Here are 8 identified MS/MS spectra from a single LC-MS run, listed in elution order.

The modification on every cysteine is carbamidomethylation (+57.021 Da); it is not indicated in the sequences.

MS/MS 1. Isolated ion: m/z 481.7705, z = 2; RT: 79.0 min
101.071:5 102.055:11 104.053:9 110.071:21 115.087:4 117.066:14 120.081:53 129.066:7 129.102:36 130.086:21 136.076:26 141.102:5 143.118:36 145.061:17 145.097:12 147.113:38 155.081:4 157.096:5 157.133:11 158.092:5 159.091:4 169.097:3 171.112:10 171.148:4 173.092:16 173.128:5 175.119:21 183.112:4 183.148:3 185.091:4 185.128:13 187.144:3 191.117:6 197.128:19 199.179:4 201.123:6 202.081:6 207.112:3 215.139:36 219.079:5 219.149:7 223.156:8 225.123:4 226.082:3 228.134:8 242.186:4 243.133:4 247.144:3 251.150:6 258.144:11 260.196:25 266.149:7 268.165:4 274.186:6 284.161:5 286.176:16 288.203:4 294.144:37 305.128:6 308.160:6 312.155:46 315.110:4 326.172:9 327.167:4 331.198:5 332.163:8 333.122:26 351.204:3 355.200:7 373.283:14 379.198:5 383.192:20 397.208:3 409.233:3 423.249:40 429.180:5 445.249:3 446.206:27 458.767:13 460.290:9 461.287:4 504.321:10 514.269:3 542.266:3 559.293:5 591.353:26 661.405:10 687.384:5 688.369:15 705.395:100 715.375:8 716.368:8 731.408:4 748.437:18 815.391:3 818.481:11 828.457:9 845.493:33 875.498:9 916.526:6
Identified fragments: 147.113 = y1 +K, 260.196 = y2 +L, 373.283 = y3 +L, 504.321 = y4 +M, 591.353 = y5 +S, 705.395 = y6 +N, 818.481 = y7 +I, 875.498 = y8 +G, 145.061 = b2 +SG, 258.144 = b3 +I, 129.102 = y1-H2O, 130.086 = y1-NH3, 242.186 = y2-H2O, 687.384 = y6-H2O, 688.369 = y6-NH3, 117.066 = a2, 315.110 = int(NSM-H2O), 332.163 = int(SML), 333.122 = int(NSM), 445.249 = int(SMLL), 446.206 = int(INSM), 104.053 = imm. M
Assignment: SGINSMLLK (near certain)
Theoretical neutral mass: 961.5267 Da
Share of listed intensity explained: 35%

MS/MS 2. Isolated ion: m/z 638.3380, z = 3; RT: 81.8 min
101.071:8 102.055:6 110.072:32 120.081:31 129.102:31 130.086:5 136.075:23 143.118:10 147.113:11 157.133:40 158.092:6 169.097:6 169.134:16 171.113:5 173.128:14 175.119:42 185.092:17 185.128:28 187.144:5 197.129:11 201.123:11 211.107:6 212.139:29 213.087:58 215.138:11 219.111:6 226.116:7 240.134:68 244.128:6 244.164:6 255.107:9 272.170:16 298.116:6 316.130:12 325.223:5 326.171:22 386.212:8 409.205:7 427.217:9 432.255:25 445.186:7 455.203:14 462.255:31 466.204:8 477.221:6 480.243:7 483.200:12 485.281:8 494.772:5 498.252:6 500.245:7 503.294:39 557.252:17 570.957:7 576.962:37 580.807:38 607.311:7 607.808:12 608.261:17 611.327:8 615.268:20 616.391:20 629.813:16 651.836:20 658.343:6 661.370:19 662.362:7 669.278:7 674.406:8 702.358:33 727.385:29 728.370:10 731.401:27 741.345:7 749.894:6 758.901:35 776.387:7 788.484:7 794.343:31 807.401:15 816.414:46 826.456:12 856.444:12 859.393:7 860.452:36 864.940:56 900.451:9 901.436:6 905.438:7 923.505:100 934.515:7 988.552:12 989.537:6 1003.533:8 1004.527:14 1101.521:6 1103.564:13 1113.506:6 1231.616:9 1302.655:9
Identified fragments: 175.119 = y1 +R, 432.255 = y4 +SVA, 503.294 = y5 +A, 731.401 = y7 +DI, 860.452 = y8 +E, 988.552 = y9 +K, 494.772 = y9²⁺, 1103.564 = y10 +D, 1231.616 = y11 +Q, 1302.655 = y12 +A, 651.836 = y12²⁺, 702.358 = y13²⁺ +T, 758.901 = y14²⁺ +L, 816.414 = y15²⁺ +D, 864.940 = y16²⁺ +P, 576.962 = y16³⁺, 900.451 = y17²⁺ +A, 185.128 = b2 +IA, 158.092 = y1-NH3, 485.281 = y5-H2O, 607.311 = y11-H2O²⁺, 607.808 = y11-NH3²⁺, 749.894 = y14-H2O²⁺, 807.401 = y15-H2O²⁺, 776.387 = b15-NH3²⁺, 157.133 = a2, 326.171 = int(PDL), 427.217 = int(PDLT), 498.252 = int(PDLTA), 101.071 = imm. Q, 102.055 = imm. E
Assignment: IAPDLTAQDKEDIASVAR (near certain)
Theoretical neutral mass: 1911.9902 Da
Share of listed intensity explained: 38%

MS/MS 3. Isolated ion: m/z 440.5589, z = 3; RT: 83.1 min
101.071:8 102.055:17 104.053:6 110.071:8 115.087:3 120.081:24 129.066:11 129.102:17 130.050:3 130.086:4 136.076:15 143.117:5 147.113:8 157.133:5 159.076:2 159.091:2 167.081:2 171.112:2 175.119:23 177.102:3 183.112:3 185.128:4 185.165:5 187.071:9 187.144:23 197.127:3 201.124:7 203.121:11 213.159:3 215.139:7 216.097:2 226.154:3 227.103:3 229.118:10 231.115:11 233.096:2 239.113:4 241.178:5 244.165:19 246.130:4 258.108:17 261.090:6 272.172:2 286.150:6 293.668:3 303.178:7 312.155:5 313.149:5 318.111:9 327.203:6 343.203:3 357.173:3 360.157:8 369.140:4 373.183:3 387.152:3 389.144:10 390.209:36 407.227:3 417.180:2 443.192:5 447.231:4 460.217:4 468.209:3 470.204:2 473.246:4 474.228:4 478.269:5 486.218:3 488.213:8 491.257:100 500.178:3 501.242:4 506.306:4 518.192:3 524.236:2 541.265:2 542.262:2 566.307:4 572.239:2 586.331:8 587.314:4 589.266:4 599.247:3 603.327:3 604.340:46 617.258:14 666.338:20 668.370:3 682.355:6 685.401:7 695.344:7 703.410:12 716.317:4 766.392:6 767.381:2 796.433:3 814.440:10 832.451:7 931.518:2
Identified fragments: 175.119 = y1 +R, 303.178 = y2 +Q, 390.209 = y3 +S, 491.257 = y4 +T, 246.130 = y4²⁺, 604.340 = y5 +L, 703.410 = y6 +V, 832.451 = y7 +E, 931.518 = y8 +V, 129.066 = b2 +AG, 258.108 = b3 +E, 389.144 = b4 +M, 488.213 = b5 +V, 617.258 = b6 +E, 716.317 = b7 +V, 286.150 = y2-NH3, 373.183 = y3-NH3, 473.246 = y4-H2O, 474.228 = y4-NH3, 586.331 = y5-H2O, 587.314 = y5-NH3, 293.668 = y5-H2O²⁺, 685.401 = y6-H2O, 343.203 = y6-H2O²⁺, 814.440 = y7-H2O, 470.204 = b5-H2O, 599.247 = b6-H2O, 101.071 = a2, 589.266 = a6, 159.076 = int(GE-CO), 185.165 = int(VL-CO), 187.071 = int(GE), 187.144 = int(LT-CO), 197.127 = int(LT-H2O), 201.124 = int(VE-CO), 203.121 = int(MV-CO), 213.159 = int(VL), 215.139 = int(LT), 216.097 = int(SQ), 229.118 = int(VE), 231.115 = int(MV), 233.096 = int(EM-CO), 261.090 = int(EM), 318.111 = int(GEM), 360.157 = int(EMV), 417.180 = int(GEMV), 102.055 = imm. E, 104.053 = imm. M
Assignment: AGEMVEVLTSQR (near certain)
Theoretical neutral mass: 1318.6551 Da
Share of listed intensity explained: 66%

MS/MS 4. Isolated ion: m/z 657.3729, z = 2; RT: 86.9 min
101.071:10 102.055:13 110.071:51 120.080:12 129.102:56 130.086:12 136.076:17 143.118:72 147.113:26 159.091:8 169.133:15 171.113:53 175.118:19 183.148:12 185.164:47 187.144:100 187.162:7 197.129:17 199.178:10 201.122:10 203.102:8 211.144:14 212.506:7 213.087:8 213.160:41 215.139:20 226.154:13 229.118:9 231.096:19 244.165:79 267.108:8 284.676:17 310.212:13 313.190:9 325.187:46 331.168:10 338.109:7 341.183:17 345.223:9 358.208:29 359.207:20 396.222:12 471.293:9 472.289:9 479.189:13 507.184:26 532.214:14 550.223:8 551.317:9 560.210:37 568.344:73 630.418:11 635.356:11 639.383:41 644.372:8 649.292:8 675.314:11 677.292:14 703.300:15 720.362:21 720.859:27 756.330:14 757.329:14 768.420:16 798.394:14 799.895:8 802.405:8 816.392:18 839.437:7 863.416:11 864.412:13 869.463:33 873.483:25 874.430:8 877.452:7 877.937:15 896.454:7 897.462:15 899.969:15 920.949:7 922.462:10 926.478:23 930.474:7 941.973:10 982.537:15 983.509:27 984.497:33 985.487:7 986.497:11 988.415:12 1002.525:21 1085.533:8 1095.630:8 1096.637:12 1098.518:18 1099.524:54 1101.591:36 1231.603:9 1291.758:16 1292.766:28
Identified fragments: 175.118 = y1 +R, 345.223 = y3 +GL, 644.372 = y6 +DAL, 873.483 = y8 +TQ, 1002.525 = y9 +E, 1101.591 = y10 +V, 213.160 = b2 +IV, 984.497 = y9-H2O, 985.487 = y9-NH3, 185.164 = a2, 101.071 = imm. Q, 102.055 = imm. E
Assignment: IVVETQDALGLR (very likely)
Theoretical neutral mass: 1312.7351 Da
Share of listed intensity explained: 14%
Probable second peptide in the scan: TLDSGGFYISPR (2+, m/z 656.83): 215.139 = b2, 359.207 = y3, 472.289 = y4, 635.356 = y5, 839.437 = y7, 1098.518 = y10

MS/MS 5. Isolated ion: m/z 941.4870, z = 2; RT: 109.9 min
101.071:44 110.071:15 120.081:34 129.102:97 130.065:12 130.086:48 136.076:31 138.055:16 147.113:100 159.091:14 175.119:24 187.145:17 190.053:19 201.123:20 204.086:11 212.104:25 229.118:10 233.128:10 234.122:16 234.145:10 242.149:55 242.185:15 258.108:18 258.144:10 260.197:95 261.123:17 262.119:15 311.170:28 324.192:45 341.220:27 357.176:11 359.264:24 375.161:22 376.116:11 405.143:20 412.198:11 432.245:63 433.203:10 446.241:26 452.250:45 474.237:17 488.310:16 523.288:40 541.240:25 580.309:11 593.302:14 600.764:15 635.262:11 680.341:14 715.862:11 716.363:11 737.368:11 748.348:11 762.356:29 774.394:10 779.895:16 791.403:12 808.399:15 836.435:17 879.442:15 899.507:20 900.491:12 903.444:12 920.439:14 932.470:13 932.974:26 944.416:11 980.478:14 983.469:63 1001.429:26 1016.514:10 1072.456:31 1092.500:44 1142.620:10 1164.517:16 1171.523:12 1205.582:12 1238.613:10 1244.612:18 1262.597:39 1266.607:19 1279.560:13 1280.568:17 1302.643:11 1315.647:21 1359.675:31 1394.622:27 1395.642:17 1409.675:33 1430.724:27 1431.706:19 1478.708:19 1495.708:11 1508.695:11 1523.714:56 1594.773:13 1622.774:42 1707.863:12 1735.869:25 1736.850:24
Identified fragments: 147.113 = y1 +K, 260.197 = y2 +L, 359.264 = y3 +V, 488.310 = y4 +E, 899.507 = y7 +PWQ, 1142.620 = y9 +SR, 1302.643 = y10 +C, 1359.675 = y11 +G, 680.341 = y11²⁺, 1430.724 = y12 +A, 715.862 = y12²⁺, 779.895 = y13²⁺ +Q, 836.435 = y14²⁺ +L, 324.192 = b3 +[Gln->pyro-Glu]-QVL, 452.250 = b4 +Q, 523.288 = b5 +A, 580.309 = b6 +G, 983.469 = b9 +CSR, 1266.607 = b11 +PW, 1523.714 = b13 +QE, 762.356 = b13²⁺, 1622.774 = b14 +V, 1735.869 = b15 +L, 129.102 = y1-H2O, 130.086 = y1-NH3, 242.185 = y2-H2O, 1238.613 = a11, 1495.708 = a13, 1594.773 = a14, 1707.863 = a15, 932.470 = parent-H2O²⁺, 932.974 = parent-NH3²⁺, 341.220 = int(VLQ), 357.176 = int(QEV), 412.198 = int(PWQ), 541.240 = int(PWQE), 101.071 = imm. Q, 159.091 = imm. W, 716.363 = y12²⁺ 13C
Assignment: [Gln->pyro-Glu]-QVLQAGCSRPWQEVLK (near certain)
Theoretical neutral mass: 1880.9567 Da
Share of listed intensity explained: 50%
Probable second peptide in the scan: YPNVFGIGDCTNLPTSK (2+, m/z 941.95): 234.145 = y2, 261.123 = b2, 432.245 = y4, 474.237 = b4, 791.403 = b7, 1092.500 = y10, 1205.582 = y11, 1262.597 = y12, 1409.675 = y13

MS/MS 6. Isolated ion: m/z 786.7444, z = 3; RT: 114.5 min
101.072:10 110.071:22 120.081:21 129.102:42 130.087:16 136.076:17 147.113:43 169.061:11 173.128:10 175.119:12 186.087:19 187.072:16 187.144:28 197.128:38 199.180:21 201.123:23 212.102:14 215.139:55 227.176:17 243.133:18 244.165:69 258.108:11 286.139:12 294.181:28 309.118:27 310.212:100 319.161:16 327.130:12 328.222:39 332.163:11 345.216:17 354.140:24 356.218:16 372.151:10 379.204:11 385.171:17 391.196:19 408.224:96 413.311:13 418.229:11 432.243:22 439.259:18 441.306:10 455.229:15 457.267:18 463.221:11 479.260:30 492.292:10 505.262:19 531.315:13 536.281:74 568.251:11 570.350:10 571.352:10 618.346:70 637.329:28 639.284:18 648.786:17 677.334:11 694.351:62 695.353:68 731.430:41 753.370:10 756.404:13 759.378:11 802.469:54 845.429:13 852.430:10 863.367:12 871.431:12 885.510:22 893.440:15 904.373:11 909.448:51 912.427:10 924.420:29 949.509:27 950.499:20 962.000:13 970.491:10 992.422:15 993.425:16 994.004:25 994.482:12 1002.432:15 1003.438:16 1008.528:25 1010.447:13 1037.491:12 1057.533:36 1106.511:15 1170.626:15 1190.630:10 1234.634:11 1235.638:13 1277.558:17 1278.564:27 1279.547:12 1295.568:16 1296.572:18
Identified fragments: 147.113 = y1 +K, 319.161 = y3 +GD, 418.229 = y4 +V, 505.262 = y5 +S, 618.346 = y6 +L, 1037.491 = y10, 379.204 = b3 +HQI, 492.292 = b4 +L, 852.430 = b7 +QTM, 455.229 = b8²⁺ +G, 1008.528 = b9 +V, 129.102 = y1-H2O, 130.087 = y1-NH3, 845.429 = y9-CH4SO, 1190.630 = b11-H2O, 962.000 = b18-H2O²⁺, 101.072 = imm. Q, 110.071 = imm. H
Assignment: HQILQTMGVLSLQGSM[Oxidation]LSVGDK (near certain)
Theoretical neutral mass: 2357.2083 Da
Share of listed intensity explained: 16%

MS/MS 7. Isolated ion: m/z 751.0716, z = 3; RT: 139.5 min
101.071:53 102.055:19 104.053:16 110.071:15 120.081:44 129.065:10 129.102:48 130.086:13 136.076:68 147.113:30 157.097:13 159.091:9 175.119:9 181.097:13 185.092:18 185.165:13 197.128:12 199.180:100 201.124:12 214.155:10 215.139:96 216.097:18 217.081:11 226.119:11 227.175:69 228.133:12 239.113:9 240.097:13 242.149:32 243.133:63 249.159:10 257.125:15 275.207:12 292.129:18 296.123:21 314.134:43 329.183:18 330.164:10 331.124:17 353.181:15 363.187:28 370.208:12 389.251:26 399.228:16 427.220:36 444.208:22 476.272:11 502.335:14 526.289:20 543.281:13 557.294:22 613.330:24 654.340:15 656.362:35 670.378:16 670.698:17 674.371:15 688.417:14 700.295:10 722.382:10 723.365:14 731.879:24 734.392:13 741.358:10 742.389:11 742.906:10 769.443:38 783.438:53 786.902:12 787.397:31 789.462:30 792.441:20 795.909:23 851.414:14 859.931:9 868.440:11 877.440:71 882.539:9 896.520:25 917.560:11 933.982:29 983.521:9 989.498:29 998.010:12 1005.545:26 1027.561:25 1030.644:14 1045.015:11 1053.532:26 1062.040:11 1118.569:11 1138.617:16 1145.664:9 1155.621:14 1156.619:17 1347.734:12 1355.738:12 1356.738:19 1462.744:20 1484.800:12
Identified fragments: 147.113 = y1 +K, 363.187 = y3 +SE, 476.272 = y4 +I, 613.330 = y5 +H, 783.438 = y7 +GL, 896.520 = y8 +L, 1027.561 = y9 +M, 1155.621 = y10 +Q, 1355.738 = y12 +SL, 243.133 = b2 +IE, 427.220 = b4 +PS, 129.102 = y1-H2O, 130.086 = y1-NH3, 215.139 = a2, 296.123 = int(EPS-H2O), 314.134 = int(EPS), 329.183 = int(QSL), 330.164 = int(SEI), 526.289 = int(PSEIV), 101.071 = imm. Q, 102.055 = imm. E, 104.053 = imm. M, 110.071 = imm. H, 1156.619 = y10 13C, 1356.738 = y12 13C
Assignment: IEPSEIVQSLQMLGLHISEK (near certain)
Theoretical neutral mass: 2250.1930 Da
Share of listed intensity explained: 33%
Probable second peptide in the scan: LLVDSQLLQQLYQDSDDLKTWINKK (4+, m/z 751.90): 227.175 = b2, 275.207 = y2, 389.251 = y3, 502.335 = y4, 656.362 = b6, 688.417 = y5, 769.443 = b7, 789.462 = y6, 917.560 = y7, 1030.644 = y8, 1145.664 = y9, 1347.734 = y11

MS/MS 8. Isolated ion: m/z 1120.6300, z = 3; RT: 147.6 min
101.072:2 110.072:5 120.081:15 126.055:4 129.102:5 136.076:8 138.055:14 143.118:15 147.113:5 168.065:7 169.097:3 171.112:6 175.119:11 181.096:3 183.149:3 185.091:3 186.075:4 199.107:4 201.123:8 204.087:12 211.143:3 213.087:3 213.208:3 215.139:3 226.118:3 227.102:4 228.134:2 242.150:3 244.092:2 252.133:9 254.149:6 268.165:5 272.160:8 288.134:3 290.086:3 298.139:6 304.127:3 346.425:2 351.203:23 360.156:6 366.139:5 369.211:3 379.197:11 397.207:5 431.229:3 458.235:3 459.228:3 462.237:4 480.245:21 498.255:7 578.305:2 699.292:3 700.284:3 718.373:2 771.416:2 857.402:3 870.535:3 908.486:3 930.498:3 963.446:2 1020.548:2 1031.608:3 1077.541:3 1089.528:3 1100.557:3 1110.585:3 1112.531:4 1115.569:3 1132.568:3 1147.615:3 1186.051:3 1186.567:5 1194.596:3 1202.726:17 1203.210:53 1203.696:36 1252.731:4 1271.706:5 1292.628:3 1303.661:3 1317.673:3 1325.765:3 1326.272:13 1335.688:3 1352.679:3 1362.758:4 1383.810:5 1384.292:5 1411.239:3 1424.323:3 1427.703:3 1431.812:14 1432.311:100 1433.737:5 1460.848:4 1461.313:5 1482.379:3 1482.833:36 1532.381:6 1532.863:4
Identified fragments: 175.119 = y1 +R, 870.535 = y8, 1325.765 = y24²⁺, 1431.812 = y26²⁺ +PD, 227.102 = b2 +EP, 298.139 = b3 +A, 397.207 = b4 +V, 498.255 = b5 +T, 857.402 = b8 +PDF, 1427.703 = b13, 379.197 = b4-H2O, 480.245 = b5-H2O, 199.107 = a2, 369.211 = a4, 101.072 = imm. Q, 120.081 = imm. F
Assignment: EPAVTPDFVPFVQLRPLNVVAEAGEAVLLLR (very likely)
Theoretical neutral mass: 3358.8653 Da
Share of listed intensity explained: 16%

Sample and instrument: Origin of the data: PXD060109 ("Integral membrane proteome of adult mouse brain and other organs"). The origin of the sample is Mus musculus. Recorded for this sample: genotype: wild type; material: lung; extract: integral membrane fraction (carbonate-extracted); time: adult. The proteins were cleaved with trypsin.